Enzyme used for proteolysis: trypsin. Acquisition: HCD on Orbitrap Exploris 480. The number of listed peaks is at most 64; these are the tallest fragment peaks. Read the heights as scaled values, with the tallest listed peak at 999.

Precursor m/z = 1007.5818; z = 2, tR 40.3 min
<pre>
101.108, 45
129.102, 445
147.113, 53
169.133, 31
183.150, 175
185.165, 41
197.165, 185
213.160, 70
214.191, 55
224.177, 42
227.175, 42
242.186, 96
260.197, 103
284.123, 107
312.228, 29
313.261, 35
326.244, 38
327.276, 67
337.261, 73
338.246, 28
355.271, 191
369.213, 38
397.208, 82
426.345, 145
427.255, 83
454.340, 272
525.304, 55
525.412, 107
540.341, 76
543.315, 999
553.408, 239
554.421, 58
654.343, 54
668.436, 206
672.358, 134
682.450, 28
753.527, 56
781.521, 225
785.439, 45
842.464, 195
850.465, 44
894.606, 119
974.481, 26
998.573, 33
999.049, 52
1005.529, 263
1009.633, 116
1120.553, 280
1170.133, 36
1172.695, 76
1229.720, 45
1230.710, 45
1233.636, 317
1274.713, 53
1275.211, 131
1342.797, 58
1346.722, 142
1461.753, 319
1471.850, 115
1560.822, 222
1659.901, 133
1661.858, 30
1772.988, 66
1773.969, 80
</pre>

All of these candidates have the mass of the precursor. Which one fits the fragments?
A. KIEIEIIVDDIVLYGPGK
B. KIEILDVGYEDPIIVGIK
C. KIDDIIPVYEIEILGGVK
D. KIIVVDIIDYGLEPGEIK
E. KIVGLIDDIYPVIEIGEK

D, i.e. KIIVVDIIDYGLEPGEIK.

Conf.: 0.99
What each peak is:
y5 543.315
y1-H2O 129.102
y13 1461.753
y11 1233.636
y10 1120.553
b4 454.340
y9 1005.529
b5 553.408
b7 781.521
y14 1560.822
b6 668.436
y8 842.464
b3 355.271
a4 426.345
y12 1346.722
y6 672.358
y15 1659.901
b8 894.606
b9 1009.633
b13 1471.850
int EPG 284.123
a5 525.412
y2 260.197
b2 242.186
int IVVD 427.255
int GLEP 397.208
b10 1172.695
b3-H2O 337.261
int IV 213.160
a3 327.276
y16 1772.988
b12 1342.797
a7 753.527
a2 214.191
y5-H2O 525.304
y6-H2O 654.343
y1 147.113
a1 101.108
b11 1229.720
y7 785.439
int II 227.175
b2-H2O 224.177
int IV-CO 185.165
int IIV 326.244
prec-H2O++ 998.573
int IVV 312.228
b3-NH3 338.246